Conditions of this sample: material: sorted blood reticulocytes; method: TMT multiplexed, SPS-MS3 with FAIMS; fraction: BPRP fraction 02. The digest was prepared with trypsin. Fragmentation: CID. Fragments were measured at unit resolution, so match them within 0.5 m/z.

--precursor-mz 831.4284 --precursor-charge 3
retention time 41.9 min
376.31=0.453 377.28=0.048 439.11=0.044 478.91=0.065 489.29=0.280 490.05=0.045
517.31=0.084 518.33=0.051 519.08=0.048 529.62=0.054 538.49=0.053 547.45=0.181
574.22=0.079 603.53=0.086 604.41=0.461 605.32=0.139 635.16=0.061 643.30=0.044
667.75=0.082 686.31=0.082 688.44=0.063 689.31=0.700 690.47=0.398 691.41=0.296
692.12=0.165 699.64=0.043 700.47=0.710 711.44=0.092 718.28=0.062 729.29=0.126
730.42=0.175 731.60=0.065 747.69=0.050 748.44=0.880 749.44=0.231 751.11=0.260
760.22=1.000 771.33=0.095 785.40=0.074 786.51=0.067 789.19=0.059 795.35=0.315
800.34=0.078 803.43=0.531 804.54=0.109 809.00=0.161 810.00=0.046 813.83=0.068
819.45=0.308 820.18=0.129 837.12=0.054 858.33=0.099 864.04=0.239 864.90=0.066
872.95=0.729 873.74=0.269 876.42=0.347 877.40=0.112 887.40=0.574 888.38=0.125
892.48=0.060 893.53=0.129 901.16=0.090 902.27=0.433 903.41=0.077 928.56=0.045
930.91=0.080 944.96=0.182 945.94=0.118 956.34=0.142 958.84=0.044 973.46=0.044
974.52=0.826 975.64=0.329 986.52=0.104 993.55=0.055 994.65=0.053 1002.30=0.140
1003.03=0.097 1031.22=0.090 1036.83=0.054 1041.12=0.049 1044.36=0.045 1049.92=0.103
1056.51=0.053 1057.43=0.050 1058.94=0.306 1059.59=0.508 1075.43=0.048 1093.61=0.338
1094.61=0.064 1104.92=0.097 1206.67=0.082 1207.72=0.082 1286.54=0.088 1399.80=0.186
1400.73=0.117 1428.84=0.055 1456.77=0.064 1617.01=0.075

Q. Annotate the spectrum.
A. 376.31 y(1)+ +K[+229.1629], 604.41 y(3)+ +DL, 748.44 y(5)+ +GS, 819.45 y(6)+ +A, 876.42 y(7)+ +G, 1093.61 y(9)+ +GC[+57.0215], 547.45 y(9)++, 1206.67 y(10)+ +L, 667.75 y(11)++ +Q, 711.44 y(12)++ +S, 760.22 y(13)++ +P, 803.43 y(14)++ +S, 902.27 y(16)++ +PT, 517.31 b(3)+ +[+229.1629]-SSL, 574.22 b(4)+ +G, 689.31 b(5)+ +D, 887.40 b(7)+ +PT, 974.52 b(8)+ +S, 1286.54 b(11)+ +PSQ, 1399.80 b(12)+ +L, 700.47 b(12)++, 1456.77 b(13)+ +G, 729.29 b(13)++, 809.00 b(14)++ +C[+57.0215], 872.95 b(16)++ +GA, 944.96 b(18)++ +GS, 1058.94 b(20)++ +DL, 730.42 y(5)-H2O+, 751.11 y(13)-H2O++, 893.53 y(16)-H2O++, 864.04 b(16)-H2O++, 892.48 b(17)-H2O++, 993.55 b(19)-H2O++, 489.29 y(2)+ or a(3)+, 377.28 y(1)+ iso1, 605.32 y(3)+ iso1, 690.47 b(5)+ iso1, 731.60 y(5)-H2O+ iso1, 749.44 y(5)+ iso1, 877.40 y(7)+ iso1, 888.38 b(7)+ iso1, 975.64 b(8)+ iso1, 1094.61 y(9)+ iso1, 1400.73 b(12)+ iso1

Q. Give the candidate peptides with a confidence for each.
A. [+229.1629]-SSLGDPTSPSQLGC[+57.0215]GAGSDLK[+229.1629]
Assignment confidence: 0.99

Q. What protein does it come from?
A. Ubiquitin carboxyl-terminal hydrolase MINDY-2 (Mindy2, Q6PDI6, Mus musculus), residues 56 to 76.

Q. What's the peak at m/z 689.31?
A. m/z 689.31: b(5)+, the first 5 residues (SSLGD), charge 1+.